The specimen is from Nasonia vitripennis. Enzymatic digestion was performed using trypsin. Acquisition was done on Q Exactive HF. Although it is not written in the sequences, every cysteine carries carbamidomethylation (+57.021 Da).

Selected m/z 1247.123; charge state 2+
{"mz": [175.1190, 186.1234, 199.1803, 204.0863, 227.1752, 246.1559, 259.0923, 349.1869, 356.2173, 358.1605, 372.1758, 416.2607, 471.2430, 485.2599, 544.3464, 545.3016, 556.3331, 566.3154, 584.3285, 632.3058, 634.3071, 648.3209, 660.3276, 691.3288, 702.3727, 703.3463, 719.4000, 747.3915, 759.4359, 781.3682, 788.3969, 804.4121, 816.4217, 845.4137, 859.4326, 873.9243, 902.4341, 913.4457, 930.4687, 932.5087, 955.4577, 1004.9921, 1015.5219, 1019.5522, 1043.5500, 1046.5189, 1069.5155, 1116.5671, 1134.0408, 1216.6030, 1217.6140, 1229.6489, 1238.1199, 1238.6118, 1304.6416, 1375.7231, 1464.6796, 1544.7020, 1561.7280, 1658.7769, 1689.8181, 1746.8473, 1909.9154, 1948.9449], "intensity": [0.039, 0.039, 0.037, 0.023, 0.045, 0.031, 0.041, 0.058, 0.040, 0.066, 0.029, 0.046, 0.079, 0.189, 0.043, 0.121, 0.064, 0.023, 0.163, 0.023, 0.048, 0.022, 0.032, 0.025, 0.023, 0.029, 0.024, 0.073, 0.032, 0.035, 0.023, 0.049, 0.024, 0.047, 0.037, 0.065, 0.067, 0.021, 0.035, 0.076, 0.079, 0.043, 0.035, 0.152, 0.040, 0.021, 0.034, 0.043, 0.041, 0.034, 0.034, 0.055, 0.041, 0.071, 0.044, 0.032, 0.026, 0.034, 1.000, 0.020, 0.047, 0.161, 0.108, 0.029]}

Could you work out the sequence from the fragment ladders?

Since the precursor at m/z 1247.123 has charge 2+, its neutral mass is 2492.231 Da.

y ladder as read from the C-terminus, with water plus a proton (19.018) as the base:
y1 175.1190: +156.1012 = R
y2 246.1559: +71.0369 = A
y4 416.2607: +170.1048 = a gap that could be A + V, or G + L/I
y5 545.3016: +129.0409 = E
y6 660.3276: +115.0260 = D
y7 788.3969: +128.0693 = Q
y8 902.4341: +114.0372 = N
y9 1015.5219: +113.0878 = L/I
y10 1116.5671: +101.0452 = T
y11 1217.6140: +101.0469 = T
y12 1304.6416: +87.0276 = S
y13 1464.6796: +160.0380 = C(+57.02)
y14 1561.7280: +97.0484 = P
y15 1689.8181: +128.0901 = K
y16 1746.8473: +57.0292 = G
y17 1909.9154: +163.0681 = Y
Difference between MH+ and the last y ion: 583.32 = a gap, not read here

b series, N-terminal end first, starting from the mass of a proton (1.007):
b2 227.1752: +226.1679 = possibly L/I + L/I
b3 356.2173: +129.0421 = E
b4 485.2599: +129.0426 = E
b5 584.3285: +99.0686 = V
b6 747.3915: +163.0630 = Y
b7 804.4121: +57.0206 = G
b8 932.5087: +128.0966 = K
b? 1948.9449: +1016.4362 = a gap, not read here

What the steps support is [226.1679 Da]EEVYGKPCSTTLNQDE[170.1048 Da]AR; they leave the rest open. L is written for L/I.

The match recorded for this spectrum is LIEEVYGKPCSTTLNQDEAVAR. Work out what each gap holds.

The gap of 226.1679 is LI, calculated 226.168.
The gap of 170.1048 is AV, calculated 170.106.
The whole peptide comes to 2492.222 Da, against 2492.231 measured.

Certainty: 0.99
Explained peaks:
* 175.1190 = y1
* 186.1234 = int(GK)
* 199.1803 = a2
* 227.1752 = b2
* 246.1559 = y2
* 259.0923 = int(EE)
* 349.1869 = int(YGK)
* 356.2173 = b3
* 358.1605 = int(EEV)
* 372.1758 = int(IEE)
* 416.2607 = y4
* 471.2430 = int(IEEV)
* 485.2599 = b4
* 545.3016 = y5
* 556.3331 = a5
* 566.3154 = b5-H2O
* 584.3285 = b5
* 660.3276 = y6
* 719.4000 = a6
* 747.3915 = b6
* 781.3682 = y14(2+)
* 788.3969 = y7
* 804.4121 = b7
* 845.4137 = y15(2+)
* 873.9243 = y16(2+)
* 902.4341 = y8
* 932.5087 = b8
* 955.4577 = y17(2+)
* 1004.9921 = y18(2+)
* 1015.5219 = y9
* 1069.5155 = y19(2+)
* 1116.5671 = y10
* 1134.0408 = y20(2+)
* 1217.6140 = y11
* 1238.1199 = precursor-H2O(2+)
* 1238.6118 = precursor-NH3(2+)
* 1304.6416 = y12
* 1464.6796 = y13
* 1544.7020 = y14-NH3
* 1561.7280 = y14
* 1689.8181 = y15
* 1746.8473 = y16
* 1909.9154 = y17
* 1948.9449 = b17